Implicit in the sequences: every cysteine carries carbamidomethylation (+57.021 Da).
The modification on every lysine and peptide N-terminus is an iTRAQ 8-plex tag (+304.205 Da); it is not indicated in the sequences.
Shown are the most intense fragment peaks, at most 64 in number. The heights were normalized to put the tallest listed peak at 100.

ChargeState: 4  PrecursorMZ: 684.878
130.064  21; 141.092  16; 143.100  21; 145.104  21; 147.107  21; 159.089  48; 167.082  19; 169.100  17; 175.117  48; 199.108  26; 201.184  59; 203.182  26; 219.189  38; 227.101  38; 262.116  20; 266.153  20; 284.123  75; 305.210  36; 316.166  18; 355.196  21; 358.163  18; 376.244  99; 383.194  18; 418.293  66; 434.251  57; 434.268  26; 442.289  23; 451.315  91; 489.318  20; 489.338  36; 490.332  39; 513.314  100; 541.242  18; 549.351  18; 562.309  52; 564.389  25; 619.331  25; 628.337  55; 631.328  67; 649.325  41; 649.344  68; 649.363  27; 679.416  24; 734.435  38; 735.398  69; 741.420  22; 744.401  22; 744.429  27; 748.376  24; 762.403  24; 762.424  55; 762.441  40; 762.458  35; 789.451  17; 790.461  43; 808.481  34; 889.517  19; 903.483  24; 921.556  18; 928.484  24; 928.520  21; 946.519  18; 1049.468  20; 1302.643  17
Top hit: EQSLPSVMGSIPEGVLEDIK - 90%
Protein match: Actin related protein 10 (ACTR10, A0ABI7XXD6)
Residues: 192-211
Protein's organism: Felis catus
Measured neutral mass: 2735.483 Da
Residues whose order the peaks leave open: P5-S6, V7-V15
Annotated peaks: 284.123: int PEG; 305.210: whole tag; 355.196: int GSIP; 434.251: b1; 451.315: y1; 562.309: b2; 564.389: y2; 631.328: b3-H2O; 649.344: b3; 679.416: y3; 744.429: b4-H2O; 762.424: b4; 790.461: y4-H2O; 808.481: y4; 921.556: y5; 928.520: b6-H2O; 946.519: b6; 1302.643: b10-H2O

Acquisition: The sample material stems from Felis catus. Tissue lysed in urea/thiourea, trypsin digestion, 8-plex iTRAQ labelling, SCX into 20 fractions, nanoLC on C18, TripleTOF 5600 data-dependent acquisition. Conditions of this sample: time: 7 days post-infection. The proteins had been digested by trypsin. Instrument | TripleTOF 5600.